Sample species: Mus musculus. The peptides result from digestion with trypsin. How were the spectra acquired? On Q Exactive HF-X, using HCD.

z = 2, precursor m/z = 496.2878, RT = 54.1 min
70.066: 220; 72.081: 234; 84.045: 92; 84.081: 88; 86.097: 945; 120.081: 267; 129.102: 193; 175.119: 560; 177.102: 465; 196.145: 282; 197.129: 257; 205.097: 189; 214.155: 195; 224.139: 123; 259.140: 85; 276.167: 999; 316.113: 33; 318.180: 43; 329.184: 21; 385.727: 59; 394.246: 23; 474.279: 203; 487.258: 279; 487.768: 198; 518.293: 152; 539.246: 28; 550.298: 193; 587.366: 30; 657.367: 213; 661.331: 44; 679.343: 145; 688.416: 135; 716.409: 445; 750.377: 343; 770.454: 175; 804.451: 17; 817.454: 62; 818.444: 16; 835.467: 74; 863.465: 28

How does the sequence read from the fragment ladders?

The precursor at m/z 496.2878, charge 2+, has a neutral mass of 990.561 Da.

y ladder (C-terminus first), start = water + proton (19.018):
y1 175.119: +156.101 = R
y2 276.167: +101.048 = T
y4 518.293: +242.126 = a gap that could be E + L/I, or K + N
Last y ion to MH+: 473.28 = an unread stretch

b series from the N-terminal end, starting value H+ (1.007):
b2 205.097: +204.090 = a gap that could be F + G
b3 318.180: +113.083 = L/I
b4 474.279: +156.099 = R
b5 587.366: +113.087 = L/I
b6 716.409: +129.043 = E
b7 817.454: +101.045 = T
Last b ion to whole peptide (MH+, less water): 156.10 = R

Reading, N- to C-terminus: [204.090 Da]LRLETR (unresolved stretches are given as masses). L = Leu or Ile.

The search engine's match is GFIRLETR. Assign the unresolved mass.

204.090: GF, 204.090 by calculation
The peptide's calculated mass is 990.561 Da.

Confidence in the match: 0.99
Identified fragments: {"Imm-E-H2O": 84.045, "Imm-L/I": 86.097, "Imm-F": 120.081, "y(1)": 175.119, "a(2)": 177.102, "b(2)": 205.097, "y(2)-NH3": 259.140, "y(2)": 276.167, "b(3)": 318.180, "y(5)-NH3++": 329.184, "y(6)-NH3++": 385.727, "y(6)++": 394.246, "b(4)": 474.279, "y(4)": 518.293, "b(5)": 587.366, "y(5)-NH3": 657.367, "a(6)": 688.416, "b(6)": 716.409, "y(6)-NH3": 770.454, "b(7)": 817.454}